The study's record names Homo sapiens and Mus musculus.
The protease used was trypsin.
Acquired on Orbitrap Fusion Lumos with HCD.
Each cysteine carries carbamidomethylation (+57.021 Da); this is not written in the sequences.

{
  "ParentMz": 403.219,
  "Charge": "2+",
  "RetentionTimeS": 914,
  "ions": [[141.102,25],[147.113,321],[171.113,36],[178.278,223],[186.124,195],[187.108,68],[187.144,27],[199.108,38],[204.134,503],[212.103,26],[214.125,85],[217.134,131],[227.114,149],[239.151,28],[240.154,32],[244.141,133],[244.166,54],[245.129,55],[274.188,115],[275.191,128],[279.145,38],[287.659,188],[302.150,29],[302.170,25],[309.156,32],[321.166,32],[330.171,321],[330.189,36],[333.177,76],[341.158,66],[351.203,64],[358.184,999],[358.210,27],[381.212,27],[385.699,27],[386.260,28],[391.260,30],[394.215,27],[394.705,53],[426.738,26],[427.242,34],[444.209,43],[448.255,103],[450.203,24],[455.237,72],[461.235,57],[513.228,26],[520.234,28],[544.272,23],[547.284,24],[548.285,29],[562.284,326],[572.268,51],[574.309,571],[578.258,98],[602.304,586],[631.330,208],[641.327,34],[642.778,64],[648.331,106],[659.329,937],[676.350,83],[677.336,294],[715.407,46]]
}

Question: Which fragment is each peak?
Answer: 147.113 (y1), 204.134 (y2), 351.203 (y3), 448.255 (y4), 244.141 (b2), 358.184 (b3), 455.237 (b4), 602.304 (b5), 659.329 (b6), 186.124 (y2-H2O), 187.108 (y2-NH3), 227.114 (b2-NH3), 341.158 (b3-NH3), 330.189 (a3), 427.242 (a4), 574.309 (a5), 631.330 (a6), 394.215 (precursor-H2O^2), 394.705 (precursor-NH3^2), 212.103 (internal NP), 217.134 (internal PF-CO), 245.129 (internal PF), 302.150 (internal PFG)

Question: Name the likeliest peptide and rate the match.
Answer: SRNPFGK
ID confidence: 0.99
Also possible: none in contention